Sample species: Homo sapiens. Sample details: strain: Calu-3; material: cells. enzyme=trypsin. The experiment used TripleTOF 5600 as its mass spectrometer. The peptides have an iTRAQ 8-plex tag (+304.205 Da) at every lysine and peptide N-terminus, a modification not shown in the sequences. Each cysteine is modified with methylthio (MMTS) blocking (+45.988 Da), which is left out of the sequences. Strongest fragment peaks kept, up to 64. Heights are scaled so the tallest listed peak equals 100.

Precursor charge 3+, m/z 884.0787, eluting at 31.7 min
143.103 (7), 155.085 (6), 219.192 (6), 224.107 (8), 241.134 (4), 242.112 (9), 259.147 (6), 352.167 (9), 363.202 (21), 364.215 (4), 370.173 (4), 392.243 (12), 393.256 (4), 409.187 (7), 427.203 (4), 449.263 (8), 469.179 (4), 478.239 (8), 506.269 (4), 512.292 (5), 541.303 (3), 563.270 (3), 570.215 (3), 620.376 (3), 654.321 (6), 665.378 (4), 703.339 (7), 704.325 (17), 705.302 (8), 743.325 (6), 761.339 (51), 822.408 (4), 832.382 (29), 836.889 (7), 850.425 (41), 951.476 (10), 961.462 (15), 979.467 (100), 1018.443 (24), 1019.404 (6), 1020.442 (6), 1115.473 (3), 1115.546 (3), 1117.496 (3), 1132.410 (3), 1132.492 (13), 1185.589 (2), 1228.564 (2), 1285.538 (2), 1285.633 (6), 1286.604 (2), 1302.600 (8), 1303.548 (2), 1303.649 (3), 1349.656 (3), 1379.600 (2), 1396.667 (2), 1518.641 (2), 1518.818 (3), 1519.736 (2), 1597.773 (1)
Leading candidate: SGGGTGEEPGSQGLNGEAGPEDSTR (probable, 90%)
Calculated monoisotopic mass: 2649.2057 Da
Share of listed intensity explained: 65%
Cleavages seen: 11 of 24
Source protein: Protein phosphatase 1G (PPM1G, O15355)
Protein positions: 173-197
Organism: Homo sapiens
Residues whose order the peaks leave open: G3-E7, P9-Q12, G13-L14, G16-E17, P20-D22, S23-R25
Peak identities: 363.202: y3, 704.325: y6, 761.339: y7, 832.382: y8, 1018.443: y10, 1132.492: y11, 1302.600: y13, 392.243: b1, 449.263: b2, 850.425: b7, 979.467: b8, 743.325: y7-H2O, 1115.473: y11-NH3, 1228.564: y12-NH3, 961.462: b8-H2O, 1115.546: b10-H2O, 951.476: a8, 370.173: internal PGSQ